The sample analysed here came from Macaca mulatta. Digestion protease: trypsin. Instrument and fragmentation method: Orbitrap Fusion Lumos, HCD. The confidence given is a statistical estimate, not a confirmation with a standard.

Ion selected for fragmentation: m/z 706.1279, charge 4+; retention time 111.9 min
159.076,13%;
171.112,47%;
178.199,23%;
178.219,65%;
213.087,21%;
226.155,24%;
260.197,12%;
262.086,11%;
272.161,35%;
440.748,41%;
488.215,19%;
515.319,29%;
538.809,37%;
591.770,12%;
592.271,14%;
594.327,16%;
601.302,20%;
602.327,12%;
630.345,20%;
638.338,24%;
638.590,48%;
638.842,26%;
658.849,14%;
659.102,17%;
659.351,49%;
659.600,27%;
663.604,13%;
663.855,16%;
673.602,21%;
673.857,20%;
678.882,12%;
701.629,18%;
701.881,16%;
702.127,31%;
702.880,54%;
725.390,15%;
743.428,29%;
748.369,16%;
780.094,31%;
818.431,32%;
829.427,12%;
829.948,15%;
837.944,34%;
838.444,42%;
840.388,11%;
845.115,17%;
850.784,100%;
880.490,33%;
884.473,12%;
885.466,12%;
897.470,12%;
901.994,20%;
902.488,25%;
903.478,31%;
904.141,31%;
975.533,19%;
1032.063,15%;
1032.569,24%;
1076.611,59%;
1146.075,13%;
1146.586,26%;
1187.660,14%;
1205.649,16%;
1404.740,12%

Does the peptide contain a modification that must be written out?
No, there is none to report.

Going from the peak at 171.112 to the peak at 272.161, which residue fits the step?
The difference is 101.049, which corresponds to threonine (T), residue mass 101.048.

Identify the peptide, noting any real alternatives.
#1 LGTPDFQLFKNGVAQEPVHLDSPAIK | 99%

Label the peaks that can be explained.
159.076 (internal-GT), 171.112 (b_2+), 213.087 (internal-PD), 260.197 (y_2+), 272.161 (b_3+), 440.748 (y_8++), 488.215 (internal-PDFQ), 515.319 (y_5+), 538.809 (y_10++), 594.327 (y_11-H2O++), 601.302 (internal-PDFQL), 630.345 (y_6+), 638.338 (y_23++++), 638.590 (y_23++++ isotope), 638.842 (y_23++++ 2nd isotope), 658.849 (y_12-NH3++), 663.604 (y_24++++), 663.855 (y_24++++ isotope), 701.629 (precursor-H2O++++), 701.881 (precursor-NH3++++), 702.127 (precursor-NH3++++ isotope), 702.880 (y_13++), 743.428 (y_7+), 748.369 (internal-PDFQLF), 780.094 (y_21+++), 818.431 (y_22+++), 829.427 (y_16-NH3++), 837.944 (y_16++), 838.444 (y_16++ isotope), 850.784 (y_23+++), 880.490 (y_8+), 884.473 (y_24+++), 901.994 (y_17++), 902.488 (y_17++ isotope), 903.478 (y_25+++), 975.533 (y_18++), 1032.063 (y_19++), 1032.569 (y_19++ isotope), 1076.611 (y_10+), 1205.649 (y_11+), 1404.740 (y_13+)